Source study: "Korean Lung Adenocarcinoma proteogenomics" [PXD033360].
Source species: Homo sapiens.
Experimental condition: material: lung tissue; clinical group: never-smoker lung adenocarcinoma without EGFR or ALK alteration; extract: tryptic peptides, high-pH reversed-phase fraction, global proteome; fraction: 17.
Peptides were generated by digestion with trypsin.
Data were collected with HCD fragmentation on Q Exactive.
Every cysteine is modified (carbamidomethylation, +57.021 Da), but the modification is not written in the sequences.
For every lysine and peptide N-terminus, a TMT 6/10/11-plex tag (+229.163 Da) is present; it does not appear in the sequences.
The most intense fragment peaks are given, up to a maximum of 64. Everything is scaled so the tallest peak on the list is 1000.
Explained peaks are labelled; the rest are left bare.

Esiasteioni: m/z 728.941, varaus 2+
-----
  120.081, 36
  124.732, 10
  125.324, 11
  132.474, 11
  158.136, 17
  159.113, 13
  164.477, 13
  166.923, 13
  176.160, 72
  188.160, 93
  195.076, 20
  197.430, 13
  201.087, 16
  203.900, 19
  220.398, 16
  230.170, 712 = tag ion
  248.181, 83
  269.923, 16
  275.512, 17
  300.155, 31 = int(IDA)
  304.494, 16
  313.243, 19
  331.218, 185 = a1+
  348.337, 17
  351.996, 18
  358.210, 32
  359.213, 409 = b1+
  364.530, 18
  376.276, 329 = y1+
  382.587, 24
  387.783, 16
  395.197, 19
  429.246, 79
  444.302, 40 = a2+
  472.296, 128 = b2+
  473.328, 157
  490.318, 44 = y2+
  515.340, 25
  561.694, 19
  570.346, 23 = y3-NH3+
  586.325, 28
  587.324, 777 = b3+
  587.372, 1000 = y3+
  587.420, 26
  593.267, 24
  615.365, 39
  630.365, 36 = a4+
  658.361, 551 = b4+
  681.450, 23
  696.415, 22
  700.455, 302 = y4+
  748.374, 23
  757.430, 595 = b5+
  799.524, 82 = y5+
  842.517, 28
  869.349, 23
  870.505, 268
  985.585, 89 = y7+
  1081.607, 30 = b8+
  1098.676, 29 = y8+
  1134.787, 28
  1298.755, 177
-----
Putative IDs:
* EIDAVLPNK | 0.99
Elemental formula: C60[13C]8H115N13[15N]2O19; Backbone bonds with an ion: 8 of 8; Order not fixed by the main ion series: none